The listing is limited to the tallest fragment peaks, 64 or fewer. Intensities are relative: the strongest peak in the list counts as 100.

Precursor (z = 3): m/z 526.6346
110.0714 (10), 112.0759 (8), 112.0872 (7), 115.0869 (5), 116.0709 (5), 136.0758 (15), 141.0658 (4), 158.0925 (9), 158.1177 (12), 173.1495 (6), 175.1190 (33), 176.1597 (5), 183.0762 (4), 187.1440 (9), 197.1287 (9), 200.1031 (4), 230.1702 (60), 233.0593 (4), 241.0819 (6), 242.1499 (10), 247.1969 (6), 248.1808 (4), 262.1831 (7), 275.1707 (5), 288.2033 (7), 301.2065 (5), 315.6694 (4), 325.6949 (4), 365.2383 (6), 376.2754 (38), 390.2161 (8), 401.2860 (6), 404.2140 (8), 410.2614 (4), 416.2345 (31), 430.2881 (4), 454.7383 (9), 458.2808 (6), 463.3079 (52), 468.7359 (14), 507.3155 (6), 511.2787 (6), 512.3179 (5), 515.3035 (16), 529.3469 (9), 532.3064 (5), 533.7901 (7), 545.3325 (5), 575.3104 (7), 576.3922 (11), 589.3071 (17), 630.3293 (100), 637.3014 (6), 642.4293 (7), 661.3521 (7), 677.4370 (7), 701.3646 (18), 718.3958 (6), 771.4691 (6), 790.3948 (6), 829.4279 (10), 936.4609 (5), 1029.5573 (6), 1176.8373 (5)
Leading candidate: [+229.1629]-YREEELQLLR (0.75); or something unlisted (0.25)
Precursor neutral mass: 1576.882 Da
Fragment assignments: 230.1702 (whole tag), 175.1190 (y1), 589.3071 (b7²⁺), 136.0758 (immonium Y), 468.7359 (b5²⁺), 529.3469 (y4), 158.0925 (y1-NH3), 404.2140 (b4²⁺), 288.2033 (y2), 642.4293 (y5), 112.0872 (immonium R-NH3), 661.3521 (b3-NH3), 365.2383 (a1), 771.4691 (y6), 790.3948 (b4-NH3), 401.2860 (y3), 1029.5573 (y8), 532.3064 (b2-NH3), 512.3179 (y4-NH3), 275.1707 (b2²⁺), 936.4609 (b5)

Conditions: The sample was taken from Lathyrus oleraceus subsp. oleraceus. Sample conditions: material: seed protein isolate. The enzyme used for digestion was trypsin. The fragmentation method was HCD, and the measurements were made on Q Exactive.